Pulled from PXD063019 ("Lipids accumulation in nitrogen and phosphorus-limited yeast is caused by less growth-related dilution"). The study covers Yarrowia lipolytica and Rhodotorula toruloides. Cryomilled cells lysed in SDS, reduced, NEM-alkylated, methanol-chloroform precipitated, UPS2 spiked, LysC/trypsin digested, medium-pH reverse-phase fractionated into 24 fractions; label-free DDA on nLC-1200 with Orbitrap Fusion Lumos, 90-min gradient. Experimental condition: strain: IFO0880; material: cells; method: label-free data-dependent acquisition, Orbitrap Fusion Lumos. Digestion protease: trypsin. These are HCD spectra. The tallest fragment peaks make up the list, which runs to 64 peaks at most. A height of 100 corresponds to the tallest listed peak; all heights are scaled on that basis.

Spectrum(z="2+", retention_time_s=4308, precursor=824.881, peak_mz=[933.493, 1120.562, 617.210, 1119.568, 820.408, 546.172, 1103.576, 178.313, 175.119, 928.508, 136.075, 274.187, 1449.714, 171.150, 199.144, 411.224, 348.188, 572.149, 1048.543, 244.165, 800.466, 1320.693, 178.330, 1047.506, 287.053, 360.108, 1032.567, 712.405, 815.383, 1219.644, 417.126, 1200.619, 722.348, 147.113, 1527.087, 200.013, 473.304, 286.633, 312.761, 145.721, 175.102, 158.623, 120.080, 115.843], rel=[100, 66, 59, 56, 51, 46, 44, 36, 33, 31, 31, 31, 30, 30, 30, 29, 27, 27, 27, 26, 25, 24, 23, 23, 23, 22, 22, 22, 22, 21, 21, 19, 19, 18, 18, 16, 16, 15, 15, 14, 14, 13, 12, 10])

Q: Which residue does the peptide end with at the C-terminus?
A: Residue: lysine (K).

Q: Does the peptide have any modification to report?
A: Yes. Mods: N-ethylmaleimide on C1.

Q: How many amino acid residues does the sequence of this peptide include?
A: Peptide length = 14 residues.

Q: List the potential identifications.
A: C[Nethylmaleimide]MGEAVLSQEELSK (confident, 99%)

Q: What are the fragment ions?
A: 147.113 y1, 360.108 b2, 417.126 b3, 546.172 b4, 617.210 b5, 820.408 y7, 933.493 y8, 1032.567 y9, 1103.576 y10

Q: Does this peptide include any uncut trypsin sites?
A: No site was missed.

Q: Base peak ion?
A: The ion observed at m/z 933.493 is y8. It represents the last 8 residues (LSQEELSK), charge 1+.

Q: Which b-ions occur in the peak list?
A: b2, b3, b4 and b5.